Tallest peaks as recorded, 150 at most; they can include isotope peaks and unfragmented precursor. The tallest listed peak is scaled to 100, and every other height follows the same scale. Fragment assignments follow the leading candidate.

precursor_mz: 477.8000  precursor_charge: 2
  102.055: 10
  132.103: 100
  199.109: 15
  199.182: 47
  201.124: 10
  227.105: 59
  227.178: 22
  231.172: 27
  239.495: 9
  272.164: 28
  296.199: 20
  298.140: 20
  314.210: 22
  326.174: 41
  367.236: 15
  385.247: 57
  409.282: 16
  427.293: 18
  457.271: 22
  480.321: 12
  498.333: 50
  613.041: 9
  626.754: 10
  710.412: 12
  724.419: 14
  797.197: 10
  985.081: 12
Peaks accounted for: 132.103 y_1 +I, 231.172 y_2 +V, 457.271 y_4 +PE, 227.178 b_2 +II, 314.210 b_3 +S, 427.293 b_4 +L, 498.333 b_5 +A, 724.419 b_7 +PE, 710.412 y_7-H2O, 296.199 b_3-H2O, 409.282 b_4-H2O, 480.321 b_5-H2O, 199.182 a_2, 199.109 int PE-CO, 201.124 int IS, 227.105 int PE, 272.164 int SLA, 298.140 int APE, 326.174 int PEV, 385.247 int ISLA, 102.055 immonium E
Peptide matches:
- IISLAPEVI 0.99
Chemical formula: C45H79N9O13
Matched intensity: 90%
Cleavages seen: 6 of 8
From protein: Large ribosomal subunit protein uL14 (rplN, A0A8S0WWB0)
Location: 114-122
Organism: Acididesulfobacillus acetoxydans
Order taken from the database: P6-E7

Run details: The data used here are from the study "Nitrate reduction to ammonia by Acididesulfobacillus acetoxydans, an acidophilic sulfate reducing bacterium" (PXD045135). Organism: Acididesulfobacillus acetoxydans. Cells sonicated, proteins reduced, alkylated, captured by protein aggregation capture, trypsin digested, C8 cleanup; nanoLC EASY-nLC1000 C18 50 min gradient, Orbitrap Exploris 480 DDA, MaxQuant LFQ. Sample details: strain: DSM 29876; material: cells; medium: anoxic basal medium with glycerol and yeast extract; time: mid-exponential phase; treatment: nitrate as electron acceptor (20 mM nitrate). The digestion used trypsin. The peptide ions were fragmented by HCD; the mass spectrometer was Orbitrap Exploris 480.